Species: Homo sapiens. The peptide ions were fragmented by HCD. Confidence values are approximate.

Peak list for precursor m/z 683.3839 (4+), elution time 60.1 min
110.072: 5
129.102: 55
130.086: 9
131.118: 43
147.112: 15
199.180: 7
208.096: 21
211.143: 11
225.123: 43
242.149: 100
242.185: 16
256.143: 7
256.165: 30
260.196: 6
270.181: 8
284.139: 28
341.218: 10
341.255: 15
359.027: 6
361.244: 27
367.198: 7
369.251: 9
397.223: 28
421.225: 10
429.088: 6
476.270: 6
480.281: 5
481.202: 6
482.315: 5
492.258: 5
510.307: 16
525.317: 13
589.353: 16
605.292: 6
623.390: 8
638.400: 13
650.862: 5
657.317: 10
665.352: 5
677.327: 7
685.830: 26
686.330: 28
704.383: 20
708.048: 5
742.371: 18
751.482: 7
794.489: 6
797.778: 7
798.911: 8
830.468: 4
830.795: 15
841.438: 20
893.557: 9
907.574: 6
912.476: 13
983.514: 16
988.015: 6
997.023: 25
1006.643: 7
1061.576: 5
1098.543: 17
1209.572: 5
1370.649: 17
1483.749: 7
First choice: LQVGVIKPWLLLGSQDAAHDLDTLK, almost certain, 99%
Molecular formula: C125H204N32O36; Calculated mass: 2729.5116 Da; Intensity explained: 79%; Bond coverage: 17 of 24; From protein: Dual specificity protein phosphatase 19 (DUSP19, Q8WTR2); Location: 64-88; Taxon: Homo sapiens; Residues the ladder does not order: L1-Q2, G4-K7, P8-L10, S14-Q15
Identified fragments: 147.112 is y1 | 260.196 is y2 | 361.244 is y3 | 476.270 is y4 | 589.353 is y5 | 704.383 is y6 | 841.438 is y7 | 421.225 is y7^2 | 912.476 is y8 | 983.514 is y9 | 492.258 is y9^2 | 1098.543 is y10 | 657.317 is y12^2 | 1370.649 is y13 | 685.830 is y13^2 | 1483.749 is y14 | 742.371 is y14^2 | 798.911 is y15^2 | 997.023 is y18^2 | 830.468 is y23^3 | 242.149 is b2 | 341.218 is b3 | 129.102 is y1-H2O | 130.086 is y1-NH3 | 242.185 is y2-H2O | 1209.572 is y11-NH3 | 605.292 is y11-NH3^2 | 988.015 is y18-H2O^2 | 225.123 is b2-NH3 | 480.281 is b5-NH3 | 256.143 is internal PW-CO | 256.165 is internal VGV | 270.181 is internal GVI | 284.139 is internal PW | 341.255 is internal VIK | 369.251 is internal VGVI | 397.223 is internal PWL | 481.202 is internal HDLD | 510.307 is internal PWLL | 525.317 is internal IKPW | 623.390 is internal PWLLL | 110.072 is immonium H | 686.330 is y13^2 13C